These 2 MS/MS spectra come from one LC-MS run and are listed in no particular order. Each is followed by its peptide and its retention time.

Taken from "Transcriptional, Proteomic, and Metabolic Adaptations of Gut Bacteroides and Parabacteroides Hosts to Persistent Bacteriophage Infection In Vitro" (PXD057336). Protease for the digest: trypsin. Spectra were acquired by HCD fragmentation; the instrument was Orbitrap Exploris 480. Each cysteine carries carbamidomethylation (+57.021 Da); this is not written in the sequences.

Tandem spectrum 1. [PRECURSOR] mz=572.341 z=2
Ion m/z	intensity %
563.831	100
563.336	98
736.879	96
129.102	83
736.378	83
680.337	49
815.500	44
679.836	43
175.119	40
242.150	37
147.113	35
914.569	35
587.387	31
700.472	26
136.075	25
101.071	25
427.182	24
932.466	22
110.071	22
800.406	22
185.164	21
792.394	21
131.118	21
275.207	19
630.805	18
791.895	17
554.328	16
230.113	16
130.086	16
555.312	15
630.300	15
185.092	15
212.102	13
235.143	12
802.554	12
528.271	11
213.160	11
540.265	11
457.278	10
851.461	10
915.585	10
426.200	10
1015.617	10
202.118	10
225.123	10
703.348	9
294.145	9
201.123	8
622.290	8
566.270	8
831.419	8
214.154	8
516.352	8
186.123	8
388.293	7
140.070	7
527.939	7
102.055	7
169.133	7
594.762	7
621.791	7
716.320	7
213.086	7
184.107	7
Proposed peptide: QTVDLAQIKK
Estimated confidence: almost certain
Explained peaks: 101.071 a1 | 129.102 y1-H2O | 130.086 y1-NH3 | 147.113 y1 | 202.118 a2 | 212.102 b2-H2O | 213.086 b2-NH3 | 230.113 b2 | 275.207 y2 | 388.293 y3 | 426.200 b4-H2O | 427.182 b4-NH3 | 516.352 y4 | 540.265 b5-NH3 | 563.336 parent-H2O++ | 563.831 parent-NH3++ | 587.387 y5 | 700.472 y6 | 815.500 y7 | 851.461 b8-H2O | 914.569 y8 | 1015.617 y9
RT (min): 45.2

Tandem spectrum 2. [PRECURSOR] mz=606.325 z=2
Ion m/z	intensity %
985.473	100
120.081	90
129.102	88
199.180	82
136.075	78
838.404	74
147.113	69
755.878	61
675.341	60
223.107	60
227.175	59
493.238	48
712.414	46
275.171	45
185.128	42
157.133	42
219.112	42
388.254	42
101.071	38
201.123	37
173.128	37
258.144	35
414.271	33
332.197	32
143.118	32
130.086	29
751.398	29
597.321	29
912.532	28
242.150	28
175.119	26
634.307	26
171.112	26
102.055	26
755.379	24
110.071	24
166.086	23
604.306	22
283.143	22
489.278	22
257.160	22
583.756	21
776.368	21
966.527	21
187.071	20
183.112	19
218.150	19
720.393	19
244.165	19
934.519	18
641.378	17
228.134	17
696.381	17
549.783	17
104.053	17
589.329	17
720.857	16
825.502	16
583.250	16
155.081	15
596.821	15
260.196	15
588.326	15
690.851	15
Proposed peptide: LLFYADGEKR
Estimated confidence: almost certain
Explained peaks: 102.055 imm(E) | 120.081 imm(F) | 136.075 imm(Y) | 175.119 y1 | 199.180 a2 | 227.175 b2 | 489.278 y4 | 493.238 y8++ | 549.783 y9++ | 597.321 parent-H2O++ | 604.306 y5 | 675.341 y6 | 838.404 y7 | 985.473 y8
RT (min): 71.1